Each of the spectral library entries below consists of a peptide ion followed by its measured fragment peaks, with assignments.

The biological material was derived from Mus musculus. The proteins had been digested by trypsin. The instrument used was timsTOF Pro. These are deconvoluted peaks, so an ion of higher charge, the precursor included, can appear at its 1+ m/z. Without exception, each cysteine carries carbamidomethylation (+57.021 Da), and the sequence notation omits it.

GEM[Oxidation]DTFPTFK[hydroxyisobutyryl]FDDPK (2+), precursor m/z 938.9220
244.165 = 25 y2+
334.104 = 35 b3+
449.138 = 22 b4+
474.217 = 17 y4+
514.154 = 19
522.188 = 14 a5+
532.169 = 49 b5-H2O+
550.180 = 138 b5+
621.286 = 94 y5+
633.253 = 26 b6-CH4SO+
634.217 = 25
651.242 = 21
653.228 = 16
662.213 = 28
669.256 = 27 a6+
679.239 = 219 b6-H2O+
697.251 = 325 b6+
699.249 = 43
817.424 = 15 y6-H2O+
835.417 = 42 y6+
845.890 = 35 y13++
895.348 = 21 b8+
982.497 = 30 y7+
1042.420 = 28 b9+
1083.540 = 33 y8+
1180.590 = 531 y9+
1256.545 = 32 b10+
1327.656 = 52 y10+
1328.676 = 37
1428.711 = 19 y11+
1598.894 = 101
1691.767 = 37
1795.819 = 15
1812.839 = 22
1858.823 = 110
1861.830 = 38
1876.836 = 1000 precursor+
1878.025 = 110
1881.030 = 17
1881.900 = 19
Assignment confidence: highly likely, 90%

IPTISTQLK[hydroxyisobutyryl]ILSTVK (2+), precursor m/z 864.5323
547.341 = 12 y5+
741.417 = 13 b7+
874.559 = 14 y7+
987.643 = 15 y8+
1068.633 = 13 b9+
1303.788 = 33 y11+
1499.906 = 12 y13-H2O+
1517.917 = 19 y13+
1614.974 = 140 y14+
1694.042 = 10
1710.035 = 64
1728.057 = 1000 precursor+
Assignment confidence: highly likely, 90%

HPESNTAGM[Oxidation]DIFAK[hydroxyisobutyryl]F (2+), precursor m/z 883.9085
286.175 = 53 AK[hydroxyisobutyryl] internal
302.174 = 44
341.216 = 42
380.218 = 406 y2+
433.242 = 135 y3-H2O+
451.255 = 205 y3+
505.271 = 131
576.298 = 47
585.256 = 84 b11++
666.280 = 78 b6+
711.408 = 39 y5+
737.320 = 166 b7+
787.860 = 47
792.377 = 81
794.348 = 110 b8+
818.400 = 39
820.418 = 68
820.870 = 41
826.432 = 52 y6+
874.902 = 46 precursor-H2O++
942.391 = 83
1056.415 = 40 b10+
1123.583 = 47
1169.488 = 159 b11+
1170.500 = 223 b11+ 13C
1316.557 = 111 b12+
1316.569 = 75
1387.586 = 146
1387.604 = 364 b13+
1389.612 = 52
1404.617 = 132
1469.612 = 72
1529.732 = 44
1565.699 = 51
1585.713 = 208
1601.732 = 1000 b14+
1693.829 = 44
1766.813 = 512 precursor+
1769.317 = 46
1769.905 = 326
Assignment confidence: highly likely, 90%